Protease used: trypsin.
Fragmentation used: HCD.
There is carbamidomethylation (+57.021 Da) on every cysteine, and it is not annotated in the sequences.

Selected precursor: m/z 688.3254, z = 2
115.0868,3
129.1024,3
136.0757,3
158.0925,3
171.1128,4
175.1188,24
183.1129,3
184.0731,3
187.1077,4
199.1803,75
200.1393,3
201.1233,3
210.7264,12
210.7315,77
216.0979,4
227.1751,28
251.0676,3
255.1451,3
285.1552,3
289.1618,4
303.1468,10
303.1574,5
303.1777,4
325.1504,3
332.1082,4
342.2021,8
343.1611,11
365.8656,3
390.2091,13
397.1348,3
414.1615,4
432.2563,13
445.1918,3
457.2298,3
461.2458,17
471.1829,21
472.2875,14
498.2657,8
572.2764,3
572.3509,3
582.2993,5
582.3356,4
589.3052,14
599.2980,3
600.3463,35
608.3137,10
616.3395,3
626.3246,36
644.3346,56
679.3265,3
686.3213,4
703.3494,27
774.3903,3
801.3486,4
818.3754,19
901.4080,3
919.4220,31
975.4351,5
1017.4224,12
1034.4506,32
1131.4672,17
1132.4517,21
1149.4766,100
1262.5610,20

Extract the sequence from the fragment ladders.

With m/z 688.3254 and charge 2+, the precursor has a neutral mass of 1374.636 Da.

y ladder from the C-terminus, baseline water + proton = 19.018:
y2 289.1618: +270.1440 = a gap consistent with N + R
y3 390.2091: +101.0473 = T
y4 461.2458: +71.0367 = A
y5 589.3052: +128.0594 = Q
y6 703.3494: +114.0442 = N
y7 818.3754: +115.0260 = D
y8 919.4220: +101.0466 = T
y9 1034.4506: +115.0286 = D
y10 1149.4766: +115.0260 = D
y11 1262.5610: +113.0844 = L/I
What is left from the last y ion to MH+: 113.08 = L/I

b ladder (N-terminus first), start = proton (1.007):
b2 227.1751: +226.1678 = a mass that would fit L/I + L/I
b3 342.2021: +115.0270 = D
b4 457.2298: +115.0277 = D

Putting the steps together: LLDDTDNQAT<gap 270.1440>. This is not a full sequence. Any L could be I.

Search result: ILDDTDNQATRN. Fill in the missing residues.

270.1440 Da is RN, whose residues add up to 270.144.
The peptide's calculated mass is 1374.638 Da.

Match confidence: 0.99
Fragment assignments: 1149.4766 y10 | 199.1803 a2 | 1034.4506 y9 | 919.4220 y8 | 227.1751 b2 | 703.3494 y6 | 1132.4517 y10-17 | 1262.5610 y11 | 818.3754 y7 | 1131.4672 y10-18 | 461.2458 y4 | 589.3052 y5 | 390.2091 y3 | 1017.4224 y9-17 | 342.2021 b3 | 801.3486 y7-17 | 332.1082 DDT internal | 686.3213 y6-17 | 289.1618 y2 | 572.2764 y5-17 | 457.2298 b4 | 445.1918 LDDT internal | 679.3265 precursor-18^2+ | 901.4080 y8-18